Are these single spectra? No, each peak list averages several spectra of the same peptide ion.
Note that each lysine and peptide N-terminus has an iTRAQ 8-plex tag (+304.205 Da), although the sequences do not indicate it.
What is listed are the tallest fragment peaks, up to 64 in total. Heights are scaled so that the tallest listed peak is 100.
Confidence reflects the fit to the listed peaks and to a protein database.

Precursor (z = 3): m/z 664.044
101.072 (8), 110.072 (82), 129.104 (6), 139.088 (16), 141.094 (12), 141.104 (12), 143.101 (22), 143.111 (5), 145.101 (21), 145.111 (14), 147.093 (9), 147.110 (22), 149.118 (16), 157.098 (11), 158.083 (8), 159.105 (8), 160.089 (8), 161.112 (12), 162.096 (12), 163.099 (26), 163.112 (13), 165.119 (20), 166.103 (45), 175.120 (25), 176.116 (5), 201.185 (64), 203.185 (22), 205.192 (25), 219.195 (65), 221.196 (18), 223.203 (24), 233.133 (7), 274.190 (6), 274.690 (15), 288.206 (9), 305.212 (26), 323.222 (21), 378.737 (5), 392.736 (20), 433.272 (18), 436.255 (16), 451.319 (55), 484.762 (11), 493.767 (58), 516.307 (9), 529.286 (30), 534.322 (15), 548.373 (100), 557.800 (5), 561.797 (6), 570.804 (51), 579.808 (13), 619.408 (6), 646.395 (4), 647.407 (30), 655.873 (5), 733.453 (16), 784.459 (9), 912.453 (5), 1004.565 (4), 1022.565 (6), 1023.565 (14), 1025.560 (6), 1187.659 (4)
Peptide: QTLHSDATVGQPK, secure, 99%
Modified residues: only the fixed ones; Calculated monoisotopic mass: 1989.1105 Da; Explained intensity: 48%; Taxon: Escherichia coli; Order not fixed by the main ion series: G10-Q11
Annotated peaks:
548.373 y2
110.072 immonium H
493.767 b6^2
451.319 y1
570.804 b8-H2O^2
529.286 b7^2
647.407 b3
305.212 intact tag
392.736 b4^2
433.272 b1
436.255 b5^2
733.453 y4
274.690 y2^2
534.322 b2
579.808 b8^2
484.762 b6-H2O^2
157.098 internal-VG
784.459 b4
516.307 b2-H2O
101.072 immonium Q
129.104 internal-VG-CO
619.408 a3

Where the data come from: The biological source of the sample is Escherichia coli. How were the ions fragmented? By HCD.